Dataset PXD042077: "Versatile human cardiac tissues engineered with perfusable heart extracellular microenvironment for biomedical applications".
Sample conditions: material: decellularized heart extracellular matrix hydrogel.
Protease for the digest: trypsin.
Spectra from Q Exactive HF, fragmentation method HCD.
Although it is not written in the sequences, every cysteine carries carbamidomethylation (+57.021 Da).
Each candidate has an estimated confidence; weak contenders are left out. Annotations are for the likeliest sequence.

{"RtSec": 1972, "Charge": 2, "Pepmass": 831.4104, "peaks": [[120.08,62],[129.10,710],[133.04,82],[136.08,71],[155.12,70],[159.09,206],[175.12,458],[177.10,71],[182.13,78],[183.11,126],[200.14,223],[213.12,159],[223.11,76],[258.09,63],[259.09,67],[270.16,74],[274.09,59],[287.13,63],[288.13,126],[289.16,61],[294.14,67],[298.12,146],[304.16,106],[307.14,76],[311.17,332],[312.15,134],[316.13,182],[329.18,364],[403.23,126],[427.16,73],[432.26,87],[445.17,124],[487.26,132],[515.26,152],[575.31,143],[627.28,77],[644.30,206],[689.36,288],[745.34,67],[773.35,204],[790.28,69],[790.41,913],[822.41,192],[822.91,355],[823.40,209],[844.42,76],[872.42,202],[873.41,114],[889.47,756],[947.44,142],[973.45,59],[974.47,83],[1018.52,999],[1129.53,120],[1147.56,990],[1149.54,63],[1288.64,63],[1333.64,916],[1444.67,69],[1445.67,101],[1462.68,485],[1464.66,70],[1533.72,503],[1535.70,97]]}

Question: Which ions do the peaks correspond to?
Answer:
y1: 175.12
y2: 304.16
y3: 403.23
y5: 575.31
y6: 689.36
y7: 790.41
y8: 889.47
y9: 1018.52
y10: 1147.56
y11: 1333.64
y12: 1462.68
y13: 1533.72
b2: 200.14
b3: 329.18
b4: 515.26
b5: 644.30
b6: 773.35
b7: 872.42
y12-H2O: 1444.67
b2-H2O: 182.13
b2-NH3: 183.11
b3-H2O: 311.17
b3-NH3: 312.15
b5-NH3: 627.28
a7: 844.42
prec-H2O++: 822.41
int(EE): 259.09
int(EW-CO): 288.13
int(EW-H2O): 298.12
int(EW): 316.13
int(EWE): 445.17
imm W: 159.09
prec-H2O++ isotope: 822.91
y12-H2O isotope: 1445.67

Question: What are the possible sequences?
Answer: KAEWEEVTNTAVER, secure

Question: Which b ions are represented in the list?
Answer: b2, b3, b4, b5, b6 and b7.

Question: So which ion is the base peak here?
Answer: Peak m/z 1018.52 -> y9: the last 9 residues (EVTNTAVER), charge 1+.

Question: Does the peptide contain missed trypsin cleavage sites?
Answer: Missed cleavage count: 1; located after K1.